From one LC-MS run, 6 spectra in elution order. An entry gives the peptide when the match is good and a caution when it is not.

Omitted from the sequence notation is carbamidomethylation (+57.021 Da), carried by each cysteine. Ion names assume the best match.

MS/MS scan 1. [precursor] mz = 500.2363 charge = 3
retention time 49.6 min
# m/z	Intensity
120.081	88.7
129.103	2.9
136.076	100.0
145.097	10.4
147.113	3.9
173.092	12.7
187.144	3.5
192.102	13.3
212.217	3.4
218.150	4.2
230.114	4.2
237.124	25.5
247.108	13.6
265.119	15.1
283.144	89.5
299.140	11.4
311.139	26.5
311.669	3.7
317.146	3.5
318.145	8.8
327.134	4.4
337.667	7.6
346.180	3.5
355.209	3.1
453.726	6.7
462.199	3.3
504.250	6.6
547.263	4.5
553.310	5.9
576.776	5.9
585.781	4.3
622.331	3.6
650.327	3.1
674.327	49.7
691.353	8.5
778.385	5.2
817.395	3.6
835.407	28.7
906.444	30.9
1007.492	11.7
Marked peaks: y1 +K 147.113; y2 +A 218.150; y3 +H 355.209; y5 +PT 553.310; y6 +S[-18.0106] 622.331; y6^2 311.669; b2 +FY 311.139; y1-H2O 129.103; y7-H2O 691.353; y7-H2O^2 346.180; y8-H2O 778.385; y9-H2O 835.407; y10-H2O 906.444; y10-H2O^2 453.726; y11-H2O 1007.492; y11-H2O^2 504.250; y12-H2O^2 585.781; a2 283.144; internal TA-CO 145.097; internal TA 173.092; internal TAG 230.114; internal YT-CO 237.124; internal YT-H2O 247.108; internal YT 265.119; internal YY-CO 299.140; internal TAGS 317.146; internal YY 327.134; imm. F 120.081; imm. Y 136.076
Call: FYYTAGSSS[-18.0106]PTHAK
Chance of being right: 35%
Next best: -

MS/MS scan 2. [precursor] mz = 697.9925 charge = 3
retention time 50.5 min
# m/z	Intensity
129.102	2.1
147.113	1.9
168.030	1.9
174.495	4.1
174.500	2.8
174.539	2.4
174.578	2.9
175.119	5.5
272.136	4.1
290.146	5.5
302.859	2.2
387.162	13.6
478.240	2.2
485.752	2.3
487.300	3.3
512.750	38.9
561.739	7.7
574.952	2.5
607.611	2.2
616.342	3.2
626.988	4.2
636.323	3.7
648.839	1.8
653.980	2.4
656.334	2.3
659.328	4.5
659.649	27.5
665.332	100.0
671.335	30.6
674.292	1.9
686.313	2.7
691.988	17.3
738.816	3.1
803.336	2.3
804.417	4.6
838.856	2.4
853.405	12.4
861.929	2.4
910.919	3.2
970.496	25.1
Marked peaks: y1 +R 175.119; y4 +ALQ 487.300; y5 +E 616.342; y8 +PQE 970.496; y8^2 485.752; y14^2 853.405; y15^2 +N[+0.9840] 910.919; y15^3 607.611; y16^3 +R 659.649; b2 +DR 272.136; b3 +N[+0.9840] 387.162; b8^2 478.240; b9^2 +S[+79.9663] 561.739; b11^2 +PQ 674.292; b12^2 +E 738.816; b13^2 +E 803.336; b14^2 +A 838.856; y14-H3PO4^2 804.417; y15-H3PO4^2 861.929; b9-H3PO4^2 512.750; precursor-H3PO4^3 665.332; precursor-H2O^3 691.988
Call: DRN[+0.9840]GNQLRS[+79.9663]PQEEALQR
Chance of being right: 75%
Next best: -

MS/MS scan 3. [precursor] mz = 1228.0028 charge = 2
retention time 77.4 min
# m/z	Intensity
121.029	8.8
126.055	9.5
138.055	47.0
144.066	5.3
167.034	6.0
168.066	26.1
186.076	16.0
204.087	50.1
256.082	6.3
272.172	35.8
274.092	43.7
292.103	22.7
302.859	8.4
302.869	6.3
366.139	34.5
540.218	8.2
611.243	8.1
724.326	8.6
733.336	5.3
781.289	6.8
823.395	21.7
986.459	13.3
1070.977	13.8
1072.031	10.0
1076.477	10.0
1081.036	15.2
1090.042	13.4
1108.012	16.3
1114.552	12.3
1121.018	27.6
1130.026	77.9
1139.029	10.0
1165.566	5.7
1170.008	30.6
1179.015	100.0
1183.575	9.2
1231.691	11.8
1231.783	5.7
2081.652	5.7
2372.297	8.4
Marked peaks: y2 +PR 272.172; y4 +TS[+79.9663] 540.218; b6 611.243; b7 +I 724.326; b8 +V 823.395; b9 +Y 986.459; b10 +K 1114.552; y7-H3PO4 781.289; y10-H3PO4 1076.477; y19-H3PO4^2 1070.977; b11-H3PO4 1183.575; precursor-H3PO4^2 1179.015
Call: TDHGAEIVYKS[+79.9663]PVVS[+79.9663]GDTS[+79.9663]PR
Chance of being right: 95%
Next best: -

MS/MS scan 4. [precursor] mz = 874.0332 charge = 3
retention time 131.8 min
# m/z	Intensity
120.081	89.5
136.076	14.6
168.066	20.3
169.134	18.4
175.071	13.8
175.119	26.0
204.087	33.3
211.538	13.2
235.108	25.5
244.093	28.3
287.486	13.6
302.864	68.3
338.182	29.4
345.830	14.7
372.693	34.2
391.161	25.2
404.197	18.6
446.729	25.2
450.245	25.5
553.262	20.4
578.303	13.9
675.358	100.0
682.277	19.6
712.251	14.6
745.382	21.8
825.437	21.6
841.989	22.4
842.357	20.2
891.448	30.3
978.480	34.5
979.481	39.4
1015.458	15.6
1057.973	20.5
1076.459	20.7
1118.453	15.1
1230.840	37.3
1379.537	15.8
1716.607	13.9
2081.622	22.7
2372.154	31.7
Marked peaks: y1 +R 175.119; y4 +GAF 450.245; y6 +GA 578.303; y7 +P 675.358; y7^2 338.182; y8 +S[+79.9663] 842.357; y10 +SF 1076.459; b2 +SS 175.071; y8-H3PO4^2 372.693; y9-H3PO4 891.448; y10-H3PO4 978.480; b3-H2O 244.093; b4-H2O 391.161; b11-H2O 1118.453; internal SF 235.108; imm. F 120.081; y10-H3PO4 13C 979.481
Call: SSSFPGHSDFSSSSFSFS[+79.9663]PGAGAFR
Chance of being right: 90%
Next best: -

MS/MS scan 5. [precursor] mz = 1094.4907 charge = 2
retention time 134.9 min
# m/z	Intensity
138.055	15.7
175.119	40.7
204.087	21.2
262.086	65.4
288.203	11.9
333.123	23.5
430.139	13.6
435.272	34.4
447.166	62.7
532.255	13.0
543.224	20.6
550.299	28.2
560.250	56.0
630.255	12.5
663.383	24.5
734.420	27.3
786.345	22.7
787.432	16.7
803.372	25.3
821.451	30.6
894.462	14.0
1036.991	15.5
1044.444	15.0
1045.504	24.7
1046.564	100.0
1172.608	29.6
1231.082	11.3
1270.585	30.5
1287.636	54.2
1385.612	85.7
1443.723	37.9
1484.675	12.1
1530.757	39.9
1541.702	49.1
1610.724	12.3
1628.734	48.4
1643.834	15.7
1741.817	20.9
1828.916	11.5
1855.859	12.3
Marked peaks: y1 +R 175.119; y2 +I 288.203; y3 +F 435.272; y4 +D 550.299; y5 +L 663.383; y6 +A 734.420; y7 +S 821.451; y9 +PQ 1046.564; y11 +GS[+79.9663] 1270.585; y12 +N[+0.9840] 1385.612; y13 +V 1484.675; y14 +G 1541.702; y15 +S 1628.734; y16 +L 1741.817; y17 +N 1855.859; b2 +NM[+15.9949] 262.086; b3 +A 333.123; b4 +N 447.166; b5 +L 560.250; b8 +SGV 803.372; y11-H3PO4 1172.608; y12-H3PO4 1287.636; y14-H3PO4 1443.723; y15-H3PO4 1530.757; y15-H2O 1610.724; y16-H3PO4 1643.834; y18-H3PO4 1828.916; b4-NH3 430.139; b5-NH3 543.224; b6-NH3 630.255; b8-NH3 786.345; b11-H3PO4 1044.444; a5 532.255; precursor-H3PO4^2 1045.504
Call: NM[+15.9949]ANLSGVN[+0.9840]GS[+79.9663]PQSALDFIR
Chance of being right: 90%
Next best: -

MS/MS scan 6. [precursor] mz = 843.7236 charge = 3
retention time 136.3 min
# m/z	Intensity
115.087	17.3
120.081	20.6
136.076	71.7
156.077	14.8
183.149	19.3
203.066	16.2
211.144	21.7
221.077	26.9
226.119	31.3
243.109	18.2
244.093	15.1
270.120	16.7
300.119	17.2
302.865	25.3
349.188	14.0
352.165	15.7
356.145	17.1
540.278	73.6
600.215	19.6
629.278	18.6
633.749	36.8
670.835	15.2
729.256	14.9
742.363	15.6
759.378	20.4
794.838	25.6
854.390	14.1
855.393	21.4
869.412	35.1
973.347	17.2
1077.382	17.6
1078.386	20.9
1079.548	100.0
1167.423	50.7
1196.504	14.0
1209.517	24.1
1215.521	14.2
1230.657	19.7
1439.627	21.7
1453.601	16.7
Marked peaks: y2 +HN 270.120; y6^2 349.188; y8 +GD 869.412; y10 +PL 1079.548; y10^2 540.278; b11 1167.423
Call: GPLTS[+79.9663]GSDEENVALPLGDNVLTHN
Chance of being right: 30%
Next best: GPLT[+79.9663]SGSDEENVALPLGDNVLTHN [15%]; GPLTSGS[+79.9663]DEENVALPLGDNVLTHN [15%]
Positional isomers that this scan does not fully resolve.

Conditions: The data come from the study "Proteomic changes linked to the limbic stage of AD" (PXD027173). organism=Homo sapiens. Postmortem brain regions affected in the limbic stage of Alzheimer's disease (Braak III-IV) were compared with control brains by global proteomics, acetylation stoichiometry and phosphoproteomics. The regions are total hippocampus, CA1, entorhinal cortex and perirhinal cortex. Only 7 runs are deposited here, all from Alzheimer's disease tissue, mostly phosphoproteome runs. Sample conditions: material: brain tissue, entorhinal cortex; clinical group: Alzheimer's disease (Braak stage III-IV); extract: Fe(III)-IMAC phosphopeptide enrichment. Digestion of the proteins employed trypsin. Fragmentation: HCD; instrument: Q Exactive HF.